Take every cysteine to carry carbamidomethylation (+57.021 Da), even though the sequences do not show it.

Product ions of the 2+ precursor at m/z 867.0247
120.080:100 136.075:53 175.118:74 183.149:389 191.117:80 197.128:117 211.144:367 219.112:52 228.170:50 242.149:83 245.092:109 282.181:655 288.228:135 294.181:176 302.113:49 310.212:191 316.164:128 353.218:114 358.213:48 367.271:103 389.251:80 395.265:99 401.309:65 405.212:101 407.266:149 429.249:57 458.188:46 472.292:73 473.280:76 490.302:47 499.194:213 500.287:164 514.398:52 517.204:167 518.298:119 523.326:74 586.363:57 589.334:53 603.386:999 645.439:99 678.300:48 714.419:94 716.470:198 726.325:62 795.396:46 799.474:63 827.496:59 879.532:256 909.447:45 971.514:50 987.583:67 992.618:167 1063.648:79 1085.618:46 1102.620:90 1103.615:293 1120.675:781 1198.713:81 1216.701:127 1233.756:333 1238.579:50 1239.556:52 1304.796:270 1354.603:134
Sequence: AFPLAIGALYLPVIFK
Confidence in the match: 99%
Runners-up: none in contention
Modified residues: none | Mass error: +1.2 ppm | Cleavages seen: 12 of 15
Annotated peaks:
120.080,imm. F
136.075,imm. Y
183.149,internal PL-28
191.117,a2
197.128,internal PV
211.144,internal PL
219.112,b2
242.149,internal AIG
282.181,internal PLA
294.181,y2
310.212,internal LPV
316.164,b3
358.213,internal FPL
389.251,y3-18
395.265,internal PLAI
405.212,internal GALY
407.266,y3
429.249,b4
472.292,a5
500.287,b5
523.326,internal PLAIGA
586.363,y5-17
603.386,y5
716.470,y6
879.532,y7
992.618,y8
1063.648,y9
1120.675,y10
1233.756,y11
1304.796,y12

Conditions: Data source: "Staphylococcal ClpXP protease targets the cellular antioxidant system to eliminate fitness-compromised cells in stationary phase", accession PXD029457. Organism of origin: Staphylococcus aureus. The study asks how Staphylococcus aureus maintains population fitness in stationary phase after growth with excess glucose, proposing that acetate-induced protein damage triggers ClpXP-dependent cell death by degrading antioxidant capacity. Proteomes of a clpP mutant and wild type were compared in stationary phase, with three biological replicates per group. Proteins were subjected to digestion with trypsin. Source instrument: Orbitrap Fusion Lumos.